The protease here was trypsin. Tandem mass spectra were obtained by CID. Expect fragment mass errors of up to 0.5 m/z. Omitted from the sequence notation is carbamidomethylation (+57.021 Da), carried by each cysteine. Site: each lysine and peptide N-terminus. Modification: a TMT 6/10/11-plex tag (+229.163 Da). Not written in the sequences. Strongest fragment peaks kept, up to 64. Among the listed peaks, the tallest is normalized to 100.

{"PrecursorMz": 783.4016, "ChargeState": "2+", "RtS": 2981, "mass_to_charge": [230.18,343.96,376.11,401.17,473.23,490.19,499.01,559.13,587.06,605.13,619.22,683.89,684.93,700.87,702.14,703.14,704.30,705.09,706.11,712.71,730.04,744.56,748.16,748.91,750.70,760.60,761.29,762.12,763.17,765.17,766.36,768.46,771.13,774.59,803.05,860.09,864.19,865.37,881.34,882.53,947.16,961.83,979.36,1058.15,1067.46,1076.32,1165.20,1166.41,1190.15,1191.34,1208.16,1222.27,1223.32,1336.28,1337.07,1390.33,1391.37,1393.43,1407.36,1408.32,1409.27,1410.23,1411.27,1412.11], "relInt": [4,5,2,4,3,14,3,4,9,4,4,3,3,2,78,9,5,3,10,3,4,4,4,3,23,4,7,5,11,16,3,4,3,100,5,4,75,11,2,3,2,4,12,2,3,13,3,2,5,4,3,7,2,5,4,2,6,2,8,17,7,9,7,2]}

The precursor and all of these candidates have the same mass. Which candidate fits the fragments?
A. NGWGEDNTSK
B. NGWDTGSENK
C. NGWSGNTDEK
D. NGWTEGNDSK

B
b and y ions matched in the spectrum: 9 for A, 18 for B, 9 for C and 10 for D.

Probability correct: 0.99
Peak labels: y1 376.11, y2 490.19, y3 619.22, y4 706.11, y5 763.17, y6 864.19, y7 979.36, y8 1165.20, y9 1222.27, b1 343.96, b2 401.17, b3 587.06, b4 702.14, b5 803.05, b6 860.09, b7 947.16, b8 1076.32, b9 1190.15, b8-H2O 1058.15, a3 559.13, precursor-H2O(2+) 774.59, b4 M+1 703.14, y6 M+1 865.37, b9 M+1 1191.34, y9 M+1 1223.32